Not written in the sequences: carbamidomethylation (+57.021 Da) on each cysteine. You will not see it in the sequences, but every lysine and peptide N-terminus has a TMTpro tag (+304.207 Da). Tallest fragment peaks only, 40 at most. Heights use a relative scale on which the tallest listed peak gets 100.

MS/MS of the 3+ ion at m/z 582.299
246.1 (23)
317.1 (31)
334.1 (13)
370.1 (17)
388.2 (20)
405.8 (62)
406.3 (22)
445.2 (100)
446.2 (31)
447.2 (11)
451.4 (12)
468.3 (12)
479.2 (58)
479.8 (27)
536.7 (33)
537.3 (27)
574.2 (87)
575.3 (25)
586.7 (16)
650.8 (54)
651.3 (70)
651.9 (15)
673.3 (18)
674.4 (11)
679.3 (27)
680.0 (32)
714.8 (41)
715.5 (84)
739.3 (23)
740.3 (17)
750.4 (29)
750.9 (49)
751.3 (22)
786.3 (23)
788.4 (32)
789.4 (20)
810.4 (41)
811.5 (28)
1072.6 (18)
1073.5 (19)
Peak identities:
  445.2 y5
  574.2 y6
  651.3 b9^2
  750.9 b12^2
  810.4 b5
  714.8 b11^2
  536.7 b7^2
  788.4 y8
  446.2 y5 13C
  317.1 y3
  679.3 b10^2
  575.3 y6 13C
  246.1 y2
  739.3 b4
  786.3 b13^2
  789.4 y8 13C
  388.2 y4
  673.3 y7
  1072.6 b7
  370.1 y4-H2O or b4^2
  586.7 b8^2
  468.3 y9^2
Sequences that fit:
#1 AAYEAFDVEGAAAR: very high, 99%
Modifications: only the fixed ones

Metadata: The biological material was derived from Streptomyces formicae. Recorded for this sample: material: whole-cell biomass; medium: SFM agar; time: 5 days growth. The peptides result from digestion with trypsin. MS2 spectra: CID, acquired on Orbitrap Eclipse. Low-resolution MS/MS; allow 0.5 m/z on fragment masses.